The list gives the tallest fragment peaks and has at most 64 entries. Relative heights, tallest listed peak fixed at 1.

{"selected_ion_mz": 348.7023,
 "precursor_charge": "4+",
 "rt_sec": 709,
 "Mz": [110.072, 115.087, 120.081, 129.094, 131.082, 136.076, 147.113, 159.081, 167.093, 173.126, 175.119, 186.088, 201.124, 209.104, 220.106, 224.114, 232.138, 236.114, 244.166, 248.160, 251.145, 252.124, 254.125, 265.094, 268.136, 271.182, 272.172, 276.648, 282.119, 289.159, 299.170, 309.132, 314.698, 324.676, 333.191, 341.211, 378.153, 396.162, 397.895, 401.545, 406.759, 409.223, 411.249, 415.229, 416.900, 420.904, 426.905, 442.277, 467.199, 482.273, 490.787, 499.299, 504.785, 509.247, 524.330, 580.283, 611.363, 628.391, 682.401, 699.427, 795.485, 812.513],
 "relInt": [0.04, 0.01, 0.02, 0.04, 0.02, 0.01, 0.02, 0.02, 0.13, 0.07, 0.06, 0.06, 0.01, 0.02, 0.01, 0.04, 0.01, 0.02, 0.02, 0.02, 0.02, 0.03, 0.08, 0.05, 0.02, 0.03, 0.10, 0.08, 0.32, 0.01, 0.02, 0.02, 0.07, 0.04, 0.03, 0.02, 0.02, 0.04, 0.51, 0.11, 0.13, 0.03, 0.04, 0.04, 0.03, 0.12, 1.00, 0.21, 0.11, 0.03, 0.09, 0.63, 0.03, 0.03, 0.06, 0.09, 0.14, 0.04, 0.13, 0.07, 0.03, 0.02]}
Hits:
1) LSH(cam)NAIASLRPR 70%
2) (cam)-LSHNAIASLRPR 20%
Source protein: Insulin-like growth factor-binding protein complex acid labile subunit (IGFALS, P35858)
Labelled peaks for the first candidate: 175.119: y1, 272.172: y2, 271.182: y4++, 628.391: y5, 314.698: y5++, 699.427: y6, 812.513: y7, 406.759: y7++, 442.277: y8++, 499.299: y9++, 397.895: y10+++, 426.905: y11+++, 201.124: b2, 509.247: b4, 580.283: b5, 411.249: y3-NH3, 524.330: y4-NH3, 611.363: y5-NH3, 682.401: y6-NH3, 341.211: y6-H2O++, 795.485: y7-NH3, 490.787: y9-NH3++, 173.126: a2, 186.088: NA internal, 254.125: SH(cam)-CO internal, 282.119: SH(cam) internal, 299.170: NAI internal, 309.132: H(cam)N internal, 378.153: SH(cam)N-H2O internal, 396.162: SH(cam)N internal, 467.199: SH(cam)NA internal, 110.072: imm. H

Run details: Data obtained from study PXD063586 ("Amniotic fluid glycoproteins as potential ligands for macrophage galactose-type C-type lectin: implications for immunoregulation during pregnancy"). Organism(s): Homo sapiens. Recorded for this sample: material: amniotic fluid. The sample was digested using trypsin. Data acquired on Orbitrap Exploris 480.